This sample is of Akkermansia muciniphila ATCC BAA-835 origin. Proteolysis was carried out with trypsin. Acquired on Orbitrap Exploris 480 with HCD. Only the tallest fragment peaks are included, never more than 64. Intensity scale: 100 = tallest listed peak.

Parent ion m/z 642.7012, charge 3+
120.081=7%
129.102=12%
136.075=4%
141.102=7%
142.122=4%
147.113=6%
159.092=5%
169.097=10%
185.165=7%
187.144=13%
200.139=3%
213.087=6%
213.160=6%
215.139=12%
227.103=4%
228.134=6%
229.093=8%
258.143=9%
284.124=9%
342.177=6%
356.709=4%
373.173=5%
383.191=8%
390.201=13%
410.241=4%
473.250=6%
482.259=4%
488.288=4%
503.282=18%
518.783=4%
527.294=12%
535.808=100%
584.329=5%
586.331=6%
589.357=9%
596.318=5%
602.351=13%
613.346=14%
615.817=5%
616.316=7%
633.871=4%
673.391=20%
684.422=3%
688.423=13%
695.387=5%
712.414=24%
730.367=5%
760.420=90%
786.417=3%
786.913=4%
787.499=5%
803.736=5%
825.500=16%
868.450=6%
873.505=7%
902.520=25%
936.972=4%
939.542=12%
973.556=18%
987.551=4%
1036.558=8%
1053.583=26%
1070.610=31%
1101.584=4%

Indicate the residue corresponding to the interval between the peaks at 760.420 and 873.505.
A difference of 113.085 is observed; it matches leucine or isoleucine (L/I), residue mass 113.084.

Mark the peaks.
147.113 → y1 +K
390.201 → y3 +NE
503.282 → y4 +L
602.351 → y5 +V
673.391 → y6 +A
760.420 → y7 +S
873.505 → y8 +I
987.551 → y9 +N
1101.584 → y10 +N
613.346 → b5
712.414 → b6 +V
356.709 → b6++
825.500 → b7 +I
939.542 → b8 +N
1053.583 → b9 +N
527.294 → b9++
129.102 → y1-H2O
258.143 → y2-H2O
373.173 → y3-NH3
410.241 → b4-NH3
596.318 → b5-NH3
695.387 → b6-NH3
1036.558 → b9-NH3
518.783 → b9-NH3++
684.422 → a6
185.165 → VI-CO internal
200.139 → IN-CO internal
213.160 → VI internal
228.134 → IN internal
229.093 → NN internal
342.177 → INN internal
159.092 → imm. W

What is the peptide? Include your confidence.
KIANWVINNISAVLNEK (prob. 99%)
Likely co-fragmented peptide: LTPADVVSILEK [z=2] - b2 215.139, y5 589.357, y6 688.423, y8 902.520, y9 973.556, y10 1070.610